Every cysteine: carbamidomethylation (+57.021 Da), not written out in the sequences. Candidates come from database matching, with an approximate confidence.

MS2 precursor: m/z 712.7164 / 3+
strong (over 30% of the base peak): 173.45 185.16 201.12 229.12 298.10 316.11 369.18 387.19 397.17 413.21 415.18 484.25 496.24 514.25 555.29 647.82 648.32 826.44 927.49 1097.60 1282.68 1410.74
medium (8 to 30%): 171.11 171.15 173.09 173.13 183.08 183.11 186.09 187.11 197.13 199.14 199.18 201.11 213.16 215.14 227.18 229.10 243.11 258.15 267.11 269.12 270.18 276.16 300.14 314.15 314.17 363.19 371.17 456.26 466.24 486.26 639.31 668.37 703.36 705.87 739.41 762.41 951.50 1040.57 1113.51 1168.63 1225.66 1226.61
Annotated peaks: {"927.49": "y(9)+", "1097.60": "y(11)+", "316.11": "b(3)+", "298.10": "b(3)-H2O+", "413.21": "y(3)+", "826.44": "y(8)+", "415.18": "b(4)+", "397.17": "b(4)-H2O+", "555.29": "y(5)+", "484.25": "y(4)+", "514.25": "b(5)+", "185.16": "internal VI-CO", "1282.68": "y(14)+", "496.24": "b(5)-H2O+", "1410.74": "y(16)+", "387.19": "a(4)+", "199.14": "internal VV", "183.08": "b(2)-H2O+", "668.37": "y(6)+", "739.41": "y(7)+", "1040.57": "y(10)+", "171.15": "internal VV-CO", "258.15": "y(2)-H2O+", "466.24": "y(4)-H2O+", "186.09": "internal GAG", "276.16": "y(2)+", "215.14": "internal LT", "270.18": "internal VIG", "171.11": "internal IG", "314.17": "internal DVV", "1225.66": "y(13)+", "173.09": "a(2)+", "1168.63": "y(12)+", "267.11": "internal HE", "213.16": "internal VI", "243.11": "internal GAGG", "705.87": "y(16)++", "762.41": "y(17)++", "197.13": "internal LT-H2O", "486.26": "a(5)+"}
Likeliest peptide: EADVVVIGAGGAGLTSAIAAHEK (confidence 0.99)
Monoisotopic mass: 2135.1222 Da
Mass error: +2.4 ppm
Cleavages seen: 18 of 22
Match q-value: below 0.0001

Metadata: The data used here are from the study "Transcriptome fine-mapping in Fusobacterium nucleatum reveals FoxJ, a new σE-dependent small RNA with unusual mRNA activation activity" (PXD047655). Taxon: Fusobacterium nucleatum subsp. nucleatum ATCC 23726. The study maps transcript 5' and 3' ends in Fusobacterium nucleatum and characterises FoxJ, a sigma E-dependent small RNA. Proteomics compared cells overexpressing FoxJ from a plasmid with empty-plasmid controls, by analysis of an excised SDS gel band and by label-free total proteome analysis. The sample was digested using trypsin. Tandem mass spectra were obtained on Orbitrap Fusion by means of HCD fragmentation.